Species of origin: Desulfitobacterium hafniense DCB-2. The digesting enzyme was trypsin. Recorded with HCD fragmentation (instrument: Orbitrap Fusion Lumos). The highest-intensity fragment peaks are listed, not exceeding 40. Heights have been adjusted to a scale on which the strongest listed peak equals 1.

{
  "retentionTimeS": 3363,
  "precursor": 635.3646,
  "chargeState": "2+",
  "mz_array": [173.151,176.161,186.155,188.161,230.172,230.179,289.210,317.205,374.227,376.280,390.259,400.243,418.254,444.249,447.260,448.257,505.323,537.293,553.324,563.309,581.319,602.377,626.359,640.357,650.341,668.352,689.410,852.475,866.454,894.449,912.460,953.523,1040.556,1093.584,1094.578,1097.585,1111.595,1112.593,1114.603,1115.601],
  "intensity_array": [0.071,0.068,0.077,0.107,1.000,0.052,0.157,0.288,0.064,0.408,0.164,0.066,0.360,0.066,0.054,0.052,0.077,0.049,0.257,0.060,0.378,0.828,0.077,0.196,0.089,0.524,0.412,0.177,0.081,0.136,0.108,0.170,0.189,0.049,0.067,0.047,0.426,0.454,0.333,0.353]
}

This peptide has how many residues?
7 residues in total.

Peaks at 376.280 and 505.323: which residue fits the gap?
The interval measures 129.043 and matches glutamate (E), residue mass 129.043.

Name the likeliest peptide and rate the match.
[+229.1629]-STYSPEK[+229.1629] (near certain)

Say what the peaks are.
| m/z | ion |
|---|---|
| 230.17 | intact tag |
| 289.21 | a(1) |
| 317.21 | b(1) |
| 376.28 | y(1) |
| 390.26 | a(2) |
| 400.24 | b(2)-H2O |
| 418.25 | b(2) |
| 505.32 | y(2) |
| 553.32 | a(3) |
| 563.31 | b(3)-H2O |
| 581.32 | b(3) |
| 602.38 | y(3) |
| 626.36 | precursor-H2O 2+ |
| 640.36 | a(4) |
| 650.34 | b(4)-H2O |
| 668.35 | b(4) |
| 689.41 | y(4) |
| 852.48 | y(5) |
| 866.45 | a(6) |
| 894.45 | b(6) |
| 953.52 | y(6) |

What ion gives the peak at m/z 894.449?
m/z: 894.449 | Ion: b(6) | Description: the first 6 residues (STYSPE), charge 1+